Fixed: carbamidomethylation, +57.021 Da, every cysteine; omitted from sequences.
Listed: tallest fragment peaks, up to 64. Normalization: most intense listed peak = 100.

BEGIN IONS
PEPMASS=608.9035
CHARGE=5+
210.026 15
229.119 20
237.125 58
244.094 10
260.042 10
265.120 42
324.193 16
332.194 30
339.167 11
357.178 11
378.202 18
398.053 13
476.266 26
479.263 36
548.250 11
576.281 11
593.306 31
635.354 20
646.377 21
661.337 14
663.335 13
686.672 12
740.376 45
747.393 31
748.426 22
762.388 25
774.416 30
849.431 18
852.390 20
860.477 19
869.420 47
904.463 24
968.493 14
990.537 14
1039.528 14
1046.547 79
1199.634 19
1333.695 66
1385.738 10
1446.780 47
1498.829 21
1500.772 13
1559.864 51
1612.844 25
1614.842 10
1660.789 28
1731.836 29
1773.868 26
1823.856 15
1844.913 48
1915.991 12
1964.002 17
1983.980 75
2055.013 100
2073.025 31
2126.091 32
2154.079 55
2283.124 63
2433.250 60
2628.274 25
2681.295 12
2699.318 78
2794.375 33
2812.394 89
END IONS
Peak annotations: 2055.013 (b18-H2O); 2812.394 (y24); 2699.318 (y23); 1983.980 (b17-H2O); 2283.124 (b20-H2O); 2154.079 (b19-H2O); 869.420 (y7); 740.376 (y6); 479.263 (y4); 2794.375 (y24-H2O); 593.306 (y5); 2073.025 (b18); 332.194 (y3); 2628.274 (y22); 229.119 (b2); 852.390 (y7-NH3); 324.193 (b3-H2O); 1039.528 (y9); 968.493 (y8); 2681.295 (y23-H2O); 576.281 (y5-NH3)
First choice: EVLAGRPLFPHVLCHN[Deamidated]CAVEFNFGQK
ID confidence: about even, 55%
Competing matches: EVLAGR[Deamidated]PLFPHVLCHNCAVEFNFGQK (less likely, 25%)
Localization is not certain.
Precursor neutral mass: 3039.481 Da

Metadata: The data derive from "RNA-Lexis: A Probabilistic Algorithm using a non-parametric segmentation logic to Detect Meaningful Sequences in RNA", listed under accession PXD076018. Sampled organism(s): Homo sapiens. Digestion of the proteins employed trypsin. Recorded on Orbitrap Exploris 480. Multiply charged fragments may be listed at their singly charged m/z, since the data were charge-deconvoluted.